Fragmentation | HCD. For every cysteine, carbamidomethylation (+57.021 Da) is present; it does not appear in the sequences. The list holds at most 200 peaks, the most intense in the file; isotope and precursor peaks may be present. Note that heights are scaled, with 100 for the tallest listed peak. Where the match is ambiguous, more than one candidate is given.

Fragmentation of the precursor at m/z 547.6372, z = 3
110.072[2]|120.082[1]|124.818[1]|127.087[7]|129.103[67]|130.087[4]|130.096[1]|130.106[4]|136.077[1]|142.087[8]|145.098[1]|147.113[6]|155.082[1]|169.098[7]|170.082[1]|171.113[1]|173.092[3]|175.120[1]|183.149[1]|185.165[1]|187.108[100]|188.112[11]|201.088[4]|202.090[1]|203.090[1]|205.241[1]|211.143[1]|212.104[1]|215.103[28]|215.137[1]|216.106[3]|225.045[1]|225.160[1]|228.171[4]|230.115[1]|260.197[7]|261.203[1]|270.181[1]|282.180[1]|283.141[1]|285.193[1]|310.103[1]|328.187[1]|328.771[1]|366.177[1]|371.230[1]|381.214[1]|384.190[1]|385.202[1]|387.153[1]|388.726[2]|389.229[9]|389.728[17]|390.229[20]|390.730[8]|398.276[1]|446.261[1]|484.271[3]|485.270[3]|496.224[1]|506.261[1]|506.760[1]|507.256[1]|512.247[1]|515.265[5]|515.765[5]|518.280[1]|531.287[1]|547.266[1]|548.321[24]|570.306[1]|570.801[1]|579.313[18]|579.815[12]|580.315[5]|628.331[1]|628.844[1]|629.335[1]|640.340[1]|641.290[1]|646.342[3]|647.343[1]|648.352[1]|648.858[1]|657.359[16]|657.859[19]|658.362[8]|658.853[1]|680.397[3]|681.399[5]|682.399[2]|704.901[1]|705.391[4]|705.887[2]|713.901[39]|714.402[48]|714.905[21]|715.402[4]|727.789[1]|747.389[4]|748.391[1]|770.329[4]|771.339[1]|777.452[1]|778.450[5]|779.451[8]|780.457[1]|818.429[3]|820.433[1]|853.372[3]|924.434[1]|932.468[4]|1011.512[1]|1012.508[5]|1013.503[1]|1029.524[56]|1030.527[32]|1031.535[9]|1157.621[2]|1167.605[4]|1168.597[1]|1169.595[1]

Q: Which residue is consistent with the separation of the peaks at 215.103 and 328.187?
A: A residue mass of 113.084, that of leucine or isoleucine (L/I), matches the observed gap of 113.084.

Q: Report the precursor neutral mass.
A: 1639.890 Da; that is (m/z − 1.00728) times 3.

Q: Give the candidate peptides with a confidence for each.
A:
- DVLGVKPNATQEELK (secure, 99%)

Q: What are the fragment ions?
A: 129.103 [y(1)-H2O], 130.087 [y(1)-NH3], 130.106 [y(1)-H2O isotope], 145.098 [internal AT-CO], 147.113 [y(1)], 155.082 [internal AT-H2O], 171.113 [internal LG], 173.092 [internal AT], 187.108 [a(2)], 188.112 [a(2) isotope], 212.104 [internal PN], 215.103 [b(2)], 216.106 [b(2) isotope], 228.171 [internal VK], 230.115 [internal TQ], 260.197 [y(2)], 261.203 [y(2) isotope], 270.181 [internal VLG], 283.141 [internal PNA], 285.193 [internal GVK], 328.187 [b(3)], 371.230 [y(3)-H2O], 384.190 [internal PNAT], 387.153 [internal QEE], 398.276 [internal LGVK], 506.261 [y(9)-H2O++], 506.760 [y(9)-H2O++ isotope], 512.247 [internal PNATQ], 515.265 [y(9)++], 515.765 [y(9)++ isotope], 518.280 [y(4)], 570.306 [y(10)-H2O++], 570.801 [y(10)-NH3++], 579.313 [y(10)++], 579.815 [y(10)++ isotope], 580.315 [y(10)++ 2nd isotope], 628.331 [y(5)-H2O], 628.844 [y(11)++], 641.290 [internal PNATQE], 646.342 [y(5)], 647.343 [y(5) isotope], 648.352 [y(5) 2nd isotope], 657.359 [y(12)++], 657.859 [y(12)++ isotope], 658.362 [y(12)++ 2nd isotope], 704.901 [y(13)-H2O++], 705.391 [y(13)-NH3++], 705.887 [y(13)-NH3++ isotope], 713.901 [y(13)++], 714.402 [y(13)++ isotope], 714.905 [y(13)++ 2nd isotope], 715.402 [y(13)++ 3rd isotope], 747.389 [y(6)], 748.391 [y(6) isotope], 818.429 [y(7)], 932.468 [y(8)], 1011.512 [y(9)-H2O], 1029.524 [y(9)], 1030.527 [y(9) isotope], 1031.535 [y(9) 2nd isotope], 1157.621 [y(10)]

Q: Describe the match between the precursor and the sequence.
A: The mass error is +7.1 ppm, as the calculated m/z is 547.6333.